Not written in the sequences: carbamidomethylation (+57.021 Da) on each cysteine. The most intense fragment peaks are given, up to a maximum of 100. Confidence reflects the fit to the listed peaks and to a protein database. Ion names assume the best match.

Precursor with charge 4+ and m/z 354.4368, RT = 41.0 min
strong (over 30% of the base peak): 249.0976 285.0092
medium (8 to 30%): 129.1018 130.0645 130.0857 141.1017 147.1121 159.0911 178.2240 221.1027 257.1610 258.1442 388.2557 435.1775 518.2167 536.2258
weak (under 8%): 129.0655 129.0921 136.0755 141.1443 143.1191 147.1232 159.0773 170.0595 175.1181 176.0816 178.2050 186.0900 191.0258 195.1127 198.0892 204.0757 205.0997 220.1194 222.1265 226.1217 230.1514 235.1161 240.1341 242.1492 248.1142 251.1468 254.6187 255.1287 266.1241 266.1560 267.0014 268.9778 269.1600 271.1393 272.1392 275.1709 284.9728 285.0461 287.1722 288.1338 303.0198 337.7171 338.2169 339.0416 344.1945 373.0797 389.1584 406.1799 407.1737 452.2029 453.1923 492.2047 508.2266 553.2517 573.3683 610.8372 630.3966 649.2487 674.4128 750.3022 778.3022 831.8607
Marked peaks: y1 147.1121, y2 275.1709, y3 388.2557, y4 630.3966, b2 266.1241, b3 452.2029, b4 553.2517, y1-H2O 129.1018, y1-NH3 130.0857, y2-H2O 257.1610, y2-NH3 258.1442, b2-H2O 248.1142, b2-NH3 249.0976, b3-NH3 435.1775, b4-NH3 536.2258, immonium W 159.0911
Ranking:
- QHWTMTK(+114.04)IQK [99%]
Mods: a diglycine remnant of ubiquitin on K7
Molecular formula: C62H99N19O17S
Error: -0.4 ppm
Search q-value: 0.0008
Protein match: Transcription intermediary factor 1-beta (TRIM28, Q13263)
Precursor neutral mass: 1413.718 Da
Residues whose order the peaks leave open: Q1-H2, M5-T6

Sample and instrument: Organism(s): Homo sapiens. The sample: strain: HEK293T; material: cells; genotype: mysterin wild type overexpression; extract: K-ε-GG ubiquitin remnant peptide enrichment. Digestion protease: trypsin. Instrument: Orbitrap Fusion Lumos, HCD.